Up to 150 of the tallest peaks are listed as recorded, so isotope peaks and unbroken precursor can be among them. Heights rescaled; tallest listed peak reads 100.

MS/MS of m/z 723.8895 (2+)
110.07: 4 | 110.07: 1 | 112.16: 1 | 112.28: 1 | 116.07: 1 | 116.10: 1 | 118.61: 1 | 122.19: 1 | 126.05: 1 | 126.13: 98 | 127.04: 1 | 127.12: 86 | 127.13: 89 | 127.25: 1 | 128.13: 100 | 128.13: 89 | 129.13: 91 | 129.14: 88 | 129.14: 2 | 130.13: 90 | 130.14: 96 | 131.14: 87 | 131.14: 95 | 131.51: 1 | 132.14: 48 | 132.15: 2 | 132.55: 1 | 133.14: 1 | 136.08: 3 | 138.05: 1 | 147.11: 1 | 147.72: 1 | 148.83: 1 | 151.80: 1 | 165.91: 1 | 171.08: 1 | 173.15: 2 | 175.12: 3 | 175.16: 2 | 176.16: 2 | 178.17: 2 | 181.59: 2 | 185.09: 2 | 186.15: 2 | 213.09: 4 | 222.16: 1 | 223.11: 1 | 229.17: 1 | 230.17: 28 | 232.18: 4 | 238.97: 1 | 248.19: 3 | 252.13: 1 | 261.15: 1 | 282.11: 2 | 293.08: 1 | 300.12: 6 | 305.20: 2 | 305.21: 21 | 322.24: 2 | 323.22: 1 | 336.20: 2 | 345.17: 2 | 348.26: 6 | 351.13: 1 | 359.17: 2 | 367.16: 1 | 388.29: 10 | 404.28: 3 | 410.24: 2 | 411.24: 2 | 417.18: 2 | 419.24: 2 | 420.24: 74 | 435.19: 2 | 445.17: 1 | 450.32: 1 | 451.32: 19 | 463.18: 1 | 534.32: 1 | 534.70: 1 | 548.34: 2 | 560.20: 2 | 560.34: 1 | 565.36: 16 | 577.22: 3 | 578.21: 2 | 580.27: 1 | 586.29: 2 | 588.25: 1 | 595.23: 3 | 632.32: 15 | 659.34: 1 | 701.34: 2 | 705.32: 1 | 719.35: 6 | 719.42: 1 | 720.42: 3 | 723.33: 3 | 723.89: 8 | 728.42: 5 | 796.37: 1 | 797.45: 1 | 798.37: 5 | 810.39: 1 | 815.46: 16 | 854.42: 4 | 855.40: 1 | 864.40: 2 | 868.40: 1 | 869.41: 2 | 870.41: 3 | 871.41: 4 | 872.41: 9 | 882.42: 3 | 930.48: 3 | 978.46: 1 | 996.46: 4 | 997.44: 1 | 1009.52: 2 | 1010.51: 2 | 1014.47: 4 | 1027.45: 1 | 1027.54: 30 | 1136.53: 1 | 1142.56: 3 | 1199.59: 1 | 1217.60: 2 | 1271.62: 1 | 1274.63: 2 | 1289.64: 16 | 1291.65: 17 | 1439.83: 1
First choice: (+304.21)-DPDSYNK(+304.21)
P(correct): 99%
Modifications: a TMTpro tag on the N-terminus and a TMTpro tag on K7; Elemental formula: C51[13C]14H101N11[15N]4O21; Theoretical neutral mass: 1445.7648 Da; Matched intensity: 85%; Backbone bonds with an ion: 6 of 6; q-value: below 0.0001; Protein match: Transcriptional enhancer factor TEF-1 (Tead1, P30051); Protein positions: 230-236; Precursor neutral mass: 1445.764 Da
Peak identities:
126.13 → reporter ion
127.12 → reporter ion
127.13 → reporter ion
128.13 → reporter ion
128.13 → reporter ion
129.13 → reporter ion
129.14 → reporter ion
129.14 → reporter ion
130.13 → reporter ion
130.14 → reporter ion
131.14 → reporter ion
131.14 → reporter ion
132.14 → reporter ion
132.15 → reporter ion
133.14 → reporter ion
136.08 → imm Y
185.09 → int PD-CO
213.09 → int PD
282.11 → int PDS-H2O
300.12 → int PDS
305.21 → tag ion
420.24 → b1
451.32 → y1
463.18 → int PDSY
548.34 → y2-NH3
565.36 → y2
577.22 → int PDSYN
632.32 → b3
701.34 → b4-H2O
719.35 → b4
723.89 → prec 2+
728.42 → y3
797.45 → y4-H2O
815.46 → y4
854.42 → a5
864.40 → b5-H2O
882.42 → b5
930.48 → y5
978.46 → b6-H2O
996.46 → b6
1009.52 → y6-H2O
1010.51 → y6-NH3
1027.54 → y6

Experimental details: The sample derives from Mus musculus. Protein digestion was performed with trypsin. Acquisition instrument: Orbitrap Fusion Lumos.